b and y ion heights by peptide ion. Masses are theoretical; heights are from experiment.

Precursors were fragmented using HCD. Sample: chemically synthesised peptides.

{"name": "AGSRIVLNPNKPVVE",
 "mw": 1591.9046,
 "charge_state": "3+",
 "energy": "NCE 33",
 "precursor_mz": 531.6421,
 "mass_to_charge": [129.066, 148.060, 186.603, 243.145, 247.129, 292.679, 346.197, 349.221, 372.199, 391.724, 406.243, 443.250, 448.745, 454.769, 485.283, 511.791, 571.345, 575.838, 584.352, 624.365, 673.899, 685.388, 697.436, 723.433, 732.930, 761.441, 782.441, 811.478, 896.484, 1009.568, 1022.574, 1150.669, 1221.720],
 "height": [3, 81, 1, 7, 32, 9, 1, 3, 12, 74, 6, 37, 1, 3, 20, 4, 16, 5, 91, 9, 15, 16, 76, 5, 1, 1, 51, 100, 5, 1, 11, 3, 1],
 "annotation": ["b2+", "y1+", "b4++", "b5++", "y2+", "b6++", "y3+", "b7++", "b4+", "y7++", "b8++", "y4+", "y8++", "b9++", "b5+", "b10++", "y5+", "b11++", "b6+", "b12++", "b13++", "y6+", "b7+", "b14++", "y13++", "y14++", "y7+", "b8+", "y8+", "y9+", "b10+", "b11+", "y11+"]}

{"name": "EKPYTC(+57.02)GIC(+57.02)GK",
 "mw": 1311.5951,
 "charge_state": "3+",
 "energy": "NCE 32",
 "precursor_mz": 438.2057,
 "mass_to_charge": [147.113, 182.586, 204.134, 239.128, 258.145, 347.654, 364.165, 398.178, 477.249, 518.261, 528.236, 534.270, 592.284, 694.301, 795.349, 958.412],
 "height": [11, 1, 25, 2, 5, 9, 100, 1, 21, 4, 3, 86, 1, 33, 7, 4],
 "annotation": ["y1+", "y3++", "y2+", "y4++", "b2+", "y6++", "y3+", "y7++", "y4+", "b4+", "y9++", "y5+", "y10++", "y6+", "y7+", "y8+"]}

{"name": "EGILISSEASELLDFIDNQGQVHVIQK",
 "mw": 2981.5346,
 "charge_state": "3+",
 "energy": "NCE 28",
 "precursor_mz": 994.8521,
 "mass_to_charge": [147.113, 187.071, 275.171, 300.155, 413.239, 526.324, 624.383, 934.007, 1042.045, 1077.563, 1142.084, 1150.633, 1185.600, 1229.116, 1229.626, 1265.660, 1285.658, 1342.201, 1342.710],
 "height": [3, 10, 5, 42, 29, 8, 7, 7, 7, 8, 10, 9, 24, 77, 100, 10, 31, 14, 23],
 "annotation": ["y1+", "b2+", "y2+", "b3+", "b4+", "b5+", "y5+", "y16++", "y18++", "y19++", "y20++", "y10+", "y21++", "y22++", "b12+", "y11+", "y23++", "y24++", "b13+"]}

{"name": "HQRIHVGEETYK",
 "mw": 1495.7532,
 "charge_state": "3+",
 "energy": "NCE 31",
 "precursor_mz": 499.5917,
 "mass_to_charge": [147.113, 266.125, 310.176, 336.688, 386.222, 411.224, 422.226, 479.254, 543.776, 594.299, 616.325, 675.831, 680.354, 726.330, 825.399],
 "height": [100, 14, 34, 49, 23, 16, 15, 35, 57, 62, 17, 31, 48, 36, 21],
 "annotation": ["y1+", "b2+", "y2+", "b5++", "b6++", "y3+", "b3+", "b8++", "b9++", "b10++", "y10++", "b11++", "y11++", "y6+", "y7+"]}

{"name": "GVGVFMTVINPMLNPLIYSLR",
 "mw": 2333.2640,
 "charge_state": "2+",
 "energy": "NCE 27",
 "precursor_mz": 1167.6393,
 "mass_to_charge": [175.119, 313.187, 375.235, 538.298, 692.344, 791.412, 861.519, 904.496, 938.015, 975.562, 1018.539, 1088.646, 1219.687, 1316.740, 1430.782, 1543.866, 1642.935, 1743.983, 1875.023],
 "height": [6, 5, 6, 13, 5, 7, 22, 9, 5, 15, 5, 8, 5, 100, 67, 58, 20, 17, 15],
 "annotation": ["y1+", "b4+", "y3+", "y4+", "b7+", "b8+", "y7+", "b9+", "y16++", "y8+", "b10+", "y9+", "y10+", "y11+", "y12+", "y13+", "y14+", "y15+", "y16+"]}

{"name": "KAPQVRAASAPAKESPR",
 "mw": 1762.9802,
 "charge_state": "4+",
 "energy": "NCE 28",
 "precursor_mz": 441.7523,
 "mass_to_charge": [175.119, 200.139, 213.129, 272.172, 297.192, 308.674, 344.193, 359.204, 376.232, 392.719, 414.230, 425.251, 426.254, 428.238, 447.253, 455.267, 469.269, 471.754, 488.246, 489.939, 490.785, 498.279, 522.290, 539.312, 542.791, 545.969, 574.830, 616.341, 620.841, 638.878, 670.376, 687.378, 734.405, 784.431],
 "height": [1, 3, 1, 1, 1, 4, 1, 6, 1, 11, 1, 1, 1, 1, 1, 1, 1, 1, 20, 1, 11, 1, 100, 3, 1, 47, 7, 6, 1, 1, 1, 3, 1, 2],
 "annotation": ["y1+", "b2+", "b4++", "y2+", "b3+", "y5++", "y6++", "y3+", "b7++", "y7++", "y12+++", "b4+", "b13+++", "y8++", "y13+++", "b9++", "b14+++", "y9++", "y4+", "y14+++", "b10++", "b15+++", "y15+++", "b11++", "y11++", "y16+++", "b12++", "y5+", "y12++", "b13++", "y13++", "y6+", "y14++", "y7+"]}

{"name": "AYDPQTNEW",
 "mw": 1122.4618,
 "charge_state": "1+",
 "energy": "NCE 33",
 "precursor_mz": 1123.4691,
 "mass_to_charge": [205.097, 235.108, 334.140, 350.135, 447.187, 448.183, 549.230, 575.246, 676.294, 677.289, 774.342, 790.337, 919.379],
 "height": [10, 24, 17, 68, 10, 7, 15, 26, 39, 10, 100, 12, 21],
 "annotation": ["y1+", "b2+", "y2+", "b3+", "b4+", "y3+", "y4+", "b5+", "b6+", "y5+", "y6+", "b7+", "b8+"]}